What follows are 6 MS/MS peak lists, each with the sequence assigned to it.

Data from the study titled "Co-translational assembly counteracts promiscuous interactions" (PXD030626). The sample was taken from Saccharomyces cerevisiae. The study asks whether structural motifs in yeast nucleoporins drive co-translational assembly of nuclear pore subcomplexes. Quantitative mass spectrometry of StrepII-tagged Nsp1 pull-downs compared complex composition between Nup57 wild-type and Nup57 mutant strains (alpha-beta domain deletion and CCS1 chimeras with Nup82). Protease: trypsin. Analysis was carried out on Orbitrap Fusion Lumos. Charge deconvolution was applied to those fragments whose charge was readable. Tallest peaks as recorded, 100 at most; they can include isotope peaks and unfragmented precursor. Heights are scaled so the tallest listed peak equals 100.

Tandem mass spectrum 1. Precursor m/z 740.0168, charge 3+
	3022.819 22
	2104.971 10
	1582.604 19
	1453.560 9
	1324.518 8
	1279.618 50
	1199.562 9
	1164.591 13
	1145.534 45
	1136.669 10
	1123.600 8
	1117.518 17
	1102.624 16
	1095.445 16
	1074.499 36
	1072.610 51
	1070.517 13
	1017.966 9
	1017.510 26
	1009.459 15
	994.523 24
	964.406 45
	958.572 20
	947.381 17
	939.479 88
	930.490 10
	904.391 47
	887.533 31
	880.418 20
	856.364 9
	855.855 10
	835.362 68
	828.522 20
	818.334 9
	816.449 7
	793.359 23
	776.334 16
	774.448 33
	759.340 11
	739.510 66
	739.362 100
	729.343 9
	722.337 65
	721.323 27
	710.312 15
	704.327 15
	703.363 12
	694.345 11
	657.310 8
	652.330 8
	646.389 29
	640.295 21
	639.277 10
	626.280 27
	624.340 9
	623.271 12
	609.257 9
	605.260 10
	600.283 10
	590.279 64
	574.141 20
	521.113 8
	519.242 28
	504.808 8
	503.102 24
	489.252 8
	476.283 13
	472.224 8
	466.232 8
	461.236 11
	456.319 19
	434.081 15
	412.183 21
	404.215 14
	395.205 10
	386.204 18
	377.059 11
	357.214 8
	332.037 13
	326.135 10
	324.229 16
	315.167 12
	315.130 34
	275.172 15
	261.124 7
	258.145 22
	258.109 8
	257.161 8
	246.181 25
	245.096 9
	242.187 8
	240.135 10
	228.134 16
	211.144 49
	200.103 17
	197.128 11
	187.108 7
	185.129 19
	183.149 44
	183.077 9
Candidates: {"LAPLIKEENDMENMADEQK": 0.99}
PTMs: none
Calculated mass: 2217.0293 Da
Precursor mass error: -0.3 ppm
Explained intensity: 22%
Peak annotations: 835.36 = y7; 590.28 = y5; 964.41 = y8; 519.24 = y4; 721.32 = y6; 258.15 = y2-NH3; 185.13 = b2; 1582.60 = y13; 386.20 = y3-H2O; 947.38 = y8-NH3; 324.23 = int(PLI); 1095.45 = y9; 275.17 = y2; 404.22 = y3; 855.86 = y14++; 2104.97 = y18; 818.33 = y7-NH3; 1453.56 = y12; 257.16 = y2-H2O; 1123.60 = b10; 1324.52 = y11

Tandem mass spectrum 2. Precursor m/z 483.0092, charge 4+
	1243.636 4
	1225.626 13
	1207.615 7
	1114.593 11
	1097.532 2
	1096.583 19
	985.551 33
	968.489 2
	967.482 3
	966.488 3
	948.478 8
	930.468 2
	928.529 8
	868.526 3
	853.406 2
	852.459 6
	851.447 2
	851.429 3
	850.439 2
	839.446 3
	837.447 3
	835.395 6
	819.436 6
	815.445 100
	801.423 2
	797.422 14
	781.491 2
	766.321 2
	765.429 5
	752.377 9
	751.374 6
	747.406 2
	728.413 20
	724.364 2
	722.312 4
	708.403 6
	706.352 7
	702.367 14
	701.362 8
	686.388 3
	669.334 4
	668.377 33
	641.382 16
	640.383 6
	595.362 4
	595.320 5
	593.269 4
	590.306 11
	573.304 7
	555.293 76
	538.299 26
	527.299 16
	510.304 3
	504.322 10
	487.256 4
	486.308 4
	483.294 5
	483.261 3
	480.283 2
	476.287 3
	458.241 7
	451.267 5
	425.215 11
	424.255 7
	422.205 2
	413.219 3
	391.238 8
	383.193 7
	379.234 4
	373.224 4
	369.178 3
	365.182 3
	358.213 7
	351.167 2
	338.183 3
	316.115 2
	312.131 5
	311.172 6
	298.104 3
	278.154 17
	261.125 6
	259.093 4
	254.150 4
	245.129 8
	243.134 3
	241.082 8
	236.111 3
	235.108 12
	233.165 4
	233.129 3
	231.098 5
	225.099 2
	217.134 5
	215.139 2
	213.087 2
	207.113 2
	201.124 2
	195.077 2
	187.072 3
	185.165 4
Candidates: {"EAKPFLEEGISSHLIMK": 0.99}
PTMs: none
Calculated mass: 1928.0077 Da
Precursor mass error: -0.0 ppm
Explained intensity: 46%
Peak annotations: 555.29 = b5-H2O; 985.55 = y9; 668.38 = b6-H2O; 728.41 = y6; 278.15 = y2; 641.38 = y5; 797.42 = b7-H2O; 1225.63 = y11-H2O; 425.22 = int(ISSH); 504.32 = y4; 928.53 = y8; 391.24 = y3; 241.08 = int(EE-H2O); 245.13 = int(PF); 358.21 = int(PFL); 573.30 = b5; 311.17 = b3-H2O; 261.13 = y2-NH3; 312.13 = int(SSH); 217.13 = int(PF-CO); 231.10 = int(EE-CO); 451.27 = int(SHLI); 486.31 = y4-H2O; 373.22 = y3-H2O; 487.26 = int(PFLE); 1243.64 = y11; 259.09 = int(EE); 187.07 = int(EG); 243.13 = int(LE); 338.18 = int(SHL); 686.39 = b6; 298.10 = int(EEG-H2O); 215.14 = int(LE-CO); 316.12 = int(EEG); 201.12 = int(IS); 225.10 = int(SH)

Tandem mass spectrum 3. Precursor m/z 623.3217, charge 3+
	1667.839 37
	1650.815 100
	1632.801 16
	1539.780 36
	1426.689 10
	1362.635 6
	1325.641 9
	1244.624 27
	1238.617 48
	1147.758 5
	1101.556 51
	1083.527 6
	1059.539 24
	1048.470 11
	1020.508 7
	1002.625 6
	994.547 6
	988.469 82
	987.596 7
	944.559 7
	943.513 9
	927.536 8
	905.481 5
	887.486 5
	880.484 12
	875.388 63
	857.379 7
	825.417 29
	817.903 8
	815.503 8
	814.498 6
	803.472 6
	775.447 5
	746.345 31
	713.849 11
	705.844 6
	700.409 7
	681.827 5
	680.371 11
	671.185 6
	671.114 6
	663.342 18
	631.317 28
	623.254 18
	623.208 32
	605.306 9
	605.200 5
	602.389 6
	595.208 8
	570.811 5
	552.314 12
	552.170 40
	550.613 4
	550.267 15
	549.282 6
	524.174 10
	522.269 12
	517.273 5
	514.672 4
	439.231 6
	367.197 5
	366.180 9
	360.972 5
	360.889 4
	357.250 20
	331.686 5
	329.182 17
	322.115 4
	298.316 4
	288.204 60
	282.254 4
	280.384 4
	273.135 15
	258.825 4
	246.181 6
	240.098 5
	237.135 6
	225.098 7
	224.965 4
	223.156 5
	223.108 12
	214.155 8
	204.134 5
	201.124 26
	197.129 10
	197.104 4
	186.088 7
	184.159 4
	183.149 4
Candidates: {"SIQLTSHLLEDNNDLR": 0.99}
PTMs: none
Calculated mass: 1866.9436 Da
Precursor mass error: -0.2 ppm
Explained intensity: 53%
Peak annotations: 1650.82 = y14-NH3; 988.47 = y8; 875.39 = y7; 288.20 = y2; 1101.56 = y9; 1238.62 = y10; 1667.84 = y14; 1539.78 = y13; 746.35 = y6; 825.42 = y14-H2O++; 631.32 = y5; 201.12 = b2; 329.18 = b3; 880.48 = b8; 713.85 = y12++; 1426.69 = y12; 1325.64 = y11; 225.10 = int(SH); 857.38 = y7-H2O; 439.23 = int(LTSH); 517.27 = y4; 197.10 = int(SH-CO)

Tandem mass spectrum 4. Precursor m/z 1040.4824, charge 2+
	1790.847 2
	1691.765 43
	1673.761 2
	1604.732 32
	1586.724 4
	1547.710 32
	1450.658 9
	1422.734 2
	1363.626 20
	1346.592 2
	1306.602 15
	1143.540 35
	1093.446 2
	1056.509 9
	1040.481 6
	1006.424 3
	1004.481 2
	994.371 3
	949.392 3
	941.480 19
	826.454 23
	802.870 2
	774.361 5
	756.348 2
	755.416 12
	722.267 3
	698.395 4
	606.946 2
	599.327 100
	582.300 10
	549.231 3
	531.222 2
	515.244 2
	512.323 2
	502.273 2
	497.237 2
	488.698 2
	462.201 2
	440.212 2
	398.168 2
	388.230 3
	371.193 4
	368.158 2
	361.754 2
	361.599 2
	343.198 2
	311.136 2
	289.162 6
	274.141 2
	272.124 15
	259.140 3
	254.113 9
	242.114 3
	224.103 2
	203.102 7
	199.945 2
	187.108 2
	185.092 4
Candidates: {"TTSVSGPSGYSDDAGVPNVNR": 0.99}
PTMs: none
Calculated mass: 2078.9505 Da
Precursor mass error: -0.1 ppm
Explained intensity: 88%
Peak annotations: 599.33 = y5; 1691.77 = y17; 1143.54 = y11; 1604.73 = y16; 1547.71 = y15; 826.45 = y8; 1363.63 = y13; 941.48 = y9; 1306.60 = y12; 272.12 = b3-H2O; 755.42 = y7; 582.30 = y5-NH3; 1450.66 = y14; 1056.51 = y10; 203.10 = b2; 289.16 = y2; 1040.48 = precursor++; 774.36 = b9; 185.09 = b2-H2O; 1586.72 = y16-H2O; 698.40 = y6; 371.19 = b4-H2O; 388.23 = y3; 242.11 = int(SGP); 802.87 = y16++; 1790.85 = y18; 187.11 = int(SV); 756.35 = b9-H2O; 515.24 = b6-H2O; 1673.76 = y17-H2O; 1346.59 = y13-NH3; 224.10 = int(SGP-H2O); 274.14 = int(SVS); 502.27 = y4

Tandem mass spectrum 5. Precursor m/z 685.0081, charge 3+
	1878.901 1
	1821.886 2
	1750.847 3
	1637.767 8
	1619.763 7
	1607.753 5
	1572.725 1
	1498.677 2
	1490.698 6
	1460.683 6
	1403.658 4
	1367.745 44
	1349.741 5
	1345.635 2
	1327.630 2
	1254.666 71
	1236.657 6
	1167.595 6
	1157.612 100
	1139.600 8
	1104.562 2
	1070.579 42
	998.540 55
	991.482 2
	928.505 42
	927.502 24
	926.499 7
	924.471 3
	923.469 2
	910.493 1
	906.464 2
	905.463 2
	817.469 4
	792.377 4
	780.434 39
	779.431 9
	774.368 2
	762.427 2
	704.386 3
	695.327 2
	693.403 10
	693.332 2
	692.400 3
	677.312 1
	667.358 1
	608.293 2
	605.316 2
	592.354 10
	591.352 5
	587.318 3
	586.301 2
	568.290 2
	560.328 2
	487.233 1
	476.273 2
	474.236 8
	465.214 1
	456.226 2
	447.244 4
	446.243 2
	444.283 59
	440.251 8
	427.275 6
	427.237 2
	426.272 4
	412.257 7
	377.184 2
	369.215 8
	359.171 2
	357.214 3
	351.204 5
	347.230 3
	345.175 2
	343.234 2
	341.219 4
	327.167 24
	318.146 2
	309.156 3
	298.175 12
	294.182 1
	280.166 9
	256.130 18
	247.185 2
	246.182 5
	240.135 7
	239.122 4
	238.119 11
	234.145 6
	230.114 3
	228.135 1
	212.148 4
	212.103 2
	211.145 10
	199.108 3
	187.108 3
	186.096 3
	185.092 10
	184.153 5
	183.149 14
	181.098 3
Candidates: {"ADFQNTKNNIQDTFLQR": 0.90}
PTMs: none
Calculated mass: 2052.0025 Da
Precursor mass error: +0.0 ppm
Explained intensity: 3%
Peak annotations: 1637.77 = b14; 1619.76 = b14-H2O; 1490.70 = b13; 1750.85 = b15; 991.48 = y16++; 695.33 = b12++; 1878.90 = b16

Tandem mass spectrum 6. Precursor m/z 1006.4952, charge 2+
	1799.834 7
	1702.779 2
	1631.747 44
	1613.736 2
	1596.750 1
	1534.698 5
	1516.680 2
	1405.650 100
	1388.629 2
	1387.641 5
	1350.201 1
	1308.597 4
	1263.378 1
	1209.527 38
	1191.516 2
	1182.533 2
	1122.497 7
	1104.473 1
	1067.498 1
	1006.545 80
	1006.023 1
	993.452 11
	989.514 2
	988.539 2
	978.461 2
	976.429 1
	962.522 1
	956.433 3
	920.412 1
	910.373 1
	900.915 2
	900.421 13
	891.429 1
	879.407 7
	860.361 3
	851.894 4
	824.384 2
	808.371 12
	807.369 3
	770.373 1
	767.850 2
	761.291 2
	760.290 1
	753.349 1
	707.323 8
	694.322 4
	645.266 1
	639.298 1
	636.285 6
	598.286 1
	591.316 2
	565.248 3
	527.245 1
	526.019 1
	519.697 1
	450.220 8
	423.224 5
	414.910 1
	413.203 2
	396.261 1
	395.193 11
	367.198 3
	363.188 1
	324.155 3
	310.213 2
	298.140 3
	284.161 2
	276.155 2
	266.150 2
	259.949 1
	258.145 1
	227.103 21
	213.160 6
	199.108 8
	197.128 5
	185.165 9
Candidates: {"VIPAPEPVSENATAADSSEK": 0.99}
PTMs: none
Calculated mass: 2010.9746 Da
Precursor mass error: +0.6 ppm
Explained intensity: 76%
Peak annotations: 1405.65 = y14; 1631.75 = y16; 1209.53 = y12; 227.10 = int(PE); 900.42 = y18++; 808.37 = y8; 395.19 = int(PAPE); 993.45 = y10; 185.17 = a2; 199.11 = int(PE-CO); 450.22 = y4; 707.32 = y7; 1122.50 = y11; 1799.83 = y18; 879.41 = y9; 636.29 = y6; 213.16 = b2; 1534.70 = y15; 197.13 = int(PV); 423.22 = int(PEPV); 1387.64 = y14-H2O; 1308.60 = y13; 694.32 = y14-H2O++; 851.89 = y17++; 565.25 = y5; 807.37 = y16-H2O++; 298.14 = int(APE); 324.16 = int(PEP); 1191.52 = y12-H2O; 310.21 = b3; 1702.78 = y17; 284.16 = int(PVS); 413.20 = int(EPVS); 1516.68 = y15-H2O; 266.15 = int(PAP); 1613.74 = y16-H2O; 767.85 = y15++; 276.16 = y2; 591.32 = int(PAPEPV); 1104.47 = y11-H2O; 363.19 = y3; 639.30 = int(PEPVSE); 598.29 = int(PVSENA); 527.25 = int(PVSEN); 976.43 = y10-NH3; 258.15 = y2-H2O